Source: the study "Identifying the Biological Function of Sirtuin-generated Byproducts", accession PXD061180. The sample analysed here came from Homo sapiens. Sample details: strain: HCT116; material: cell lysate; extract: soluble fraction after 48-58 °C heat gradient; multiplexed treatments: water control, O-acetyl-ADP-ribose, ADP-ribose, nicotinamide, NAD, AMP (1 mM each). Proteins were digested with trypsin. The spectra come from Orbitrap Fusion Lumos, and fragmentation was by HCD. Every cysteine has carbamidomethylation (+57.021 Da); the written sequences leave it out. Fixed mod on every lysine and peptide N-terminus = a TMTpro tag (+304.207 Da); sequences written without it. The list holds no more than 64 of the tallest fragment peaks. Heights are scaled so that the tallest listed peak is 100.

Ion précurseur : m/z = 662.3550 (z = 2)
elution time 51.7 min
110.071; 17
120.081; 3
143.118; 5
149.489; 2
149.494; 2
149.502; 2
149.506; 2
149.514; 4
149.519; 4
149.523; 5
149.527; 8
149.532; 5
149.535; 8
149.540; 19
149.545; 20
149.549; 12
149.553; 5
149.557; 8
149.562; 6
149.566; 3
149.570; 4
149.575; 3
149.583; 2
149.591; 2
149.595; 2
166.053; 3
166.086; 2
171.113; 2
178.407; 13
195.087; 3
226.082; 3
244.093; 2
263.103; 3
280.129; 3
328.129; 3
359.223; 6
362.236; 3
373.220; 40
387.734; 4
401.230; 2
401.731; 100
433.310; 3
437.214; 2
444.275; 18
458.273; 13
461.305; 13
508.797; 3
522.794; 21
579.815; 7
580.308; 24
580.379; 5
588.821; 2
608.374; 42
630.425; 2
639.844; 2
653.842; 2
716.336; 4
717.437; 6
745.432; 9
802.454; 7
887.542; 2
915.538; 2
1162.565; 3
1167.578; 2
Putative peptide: GVFHGIENF (confidence 0.99)
PTMs: only the fixed ones; Elemental formula: C56[13C]7H91N13[15N]2O16; Theoretical neutral mass: 1322.6944 Da; Precursor mass error: +0.8 ppm; Backbone bonds with an ion: 8 of 8; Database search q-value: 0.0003; Observed mass: 1322.695 Da; Cleavage: one end was not made by the enzyme
Peak annotations:
110.071; 17 "imm H"
120.081; 3 "imm F"
143.118; 5 "int. GI-CO"
149.489; 2 "?"
149.494; 2 "?"
149.502; 2 "?"
149.506; 2 "?"
149.514; 4 "?"
149.519; 4 "?"
149.523; 5 "?"
149.527; 8 "?"
149.532; 5 "?"
149.535; 8 "?"
149.540; 19 "?"
149.545; 20 "?"
149.549; 12 "?"
149.553; 5 "?"
149.557; 8 "?"
149.562; 6 "?"
149.566; 3 "?"
149.570; 4 "?"
149.575; 3 "?"
149.583; 2 "?"
149.591; 2 "?"
149.595; 2 "?"
166.053; 3 "?"
166.086; 2 "y1"
171.113; 2 "int. GI"
178.407; 13 "?"
195.087; 3 "int. HG"
226.082; 3 "int. EN-H2O"
244.093; 2 "int. EN"
263.103; 3 "y2-NH3"
280.129; 3 "y2"
328.129; 3 "?"
359.223; 6 "?"
362.236; 3 "b1"
373.220; 40 "b4++"
387.734; 4 "?"
401.230; 2 "?"
401.731; 100 "b5++"
433.310; 3 "a2"
437.214; 2 "int. HGIE"
444.275; 18 "?"
458.273; 13 "b6++"
461.305; 13 "b2"
508.797; 3 "?"
522.794; 21 "b7++"
579.815; 7 "b8++"
580.308; 24 "?"
580.379; 5 "a3"
588.821; 2 "?"
608.374; 42 "b3"
630.425; 2 "?"
639.844; 2 "?"
653.842; 2 "precursor-NH3++"
716.336; 4 "y6"
717.437; 6 "a4"
745.432; 9 "b4"
802.454; 7 "b5"
887.542; 2 "a6"
915.538; 2 "b6"
1162.565; 3 "?"
1167.578; 2 "?"